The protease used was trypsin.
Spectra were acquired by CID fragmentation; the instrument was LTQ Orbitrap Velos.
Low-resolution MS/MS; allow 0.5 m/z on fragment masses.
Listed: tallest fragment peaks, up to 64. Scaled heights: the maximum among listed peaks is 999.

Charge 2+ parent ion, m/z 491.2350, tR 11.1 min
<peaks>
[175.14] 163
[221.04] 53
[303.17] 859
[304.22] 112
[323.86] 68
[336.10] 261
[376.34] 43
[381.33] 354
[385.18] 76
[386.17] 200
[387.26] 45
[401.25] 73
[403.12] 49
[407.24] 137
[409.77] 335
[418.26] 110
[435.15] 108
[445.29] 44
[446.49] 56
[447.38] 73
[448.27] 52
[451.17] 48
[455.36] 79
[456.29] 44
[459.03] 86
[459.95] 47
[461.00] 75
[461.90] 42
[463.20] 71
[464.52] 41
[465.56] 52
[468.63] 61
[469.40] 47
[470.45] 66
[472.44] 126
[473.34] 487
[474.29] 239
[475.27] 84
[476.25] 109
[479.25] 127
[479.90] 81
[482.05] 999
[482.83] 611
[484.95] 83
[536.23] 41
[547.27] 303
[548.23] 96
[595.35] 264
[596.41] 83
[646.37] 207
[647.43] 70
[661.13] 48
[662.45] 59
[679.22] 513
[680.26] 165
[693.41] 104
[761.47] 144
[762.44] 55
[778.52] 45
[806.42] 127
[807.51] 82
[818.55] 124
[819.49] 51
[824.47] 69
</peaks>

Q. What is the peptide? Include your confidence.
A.
1. YGDVEDKR (99%)

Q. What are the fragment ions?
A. 482.05 is p-H2O²⁺, 303.17 is y2, 679.22 is b6, 381.33 is y6²⁺, 409.77 is y7²⁺, 547.27 is y4, 336.10 is b3, 646.37 is y5, 680.26 is b6 M+1, 175.14 is y1, 761.47 is y6, 407.24 is a4, 418.26 is y3, 435.15 is b4, 548.23 is y4 M+1, 401.25 is y3-NH3, 647.43 is y5 M+1, 762.44 is y6 M+1, 221.04 is b2, 536.23 is a5

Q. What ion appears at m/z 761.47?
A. m/z 761.47 is assigned as y6, that is, the last 6 residues (DVEDKR), charge 1+.

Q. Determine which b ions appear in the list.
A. b2, b3, b4 and b6.

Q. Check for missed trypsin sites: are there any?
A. 1 in total, after K7.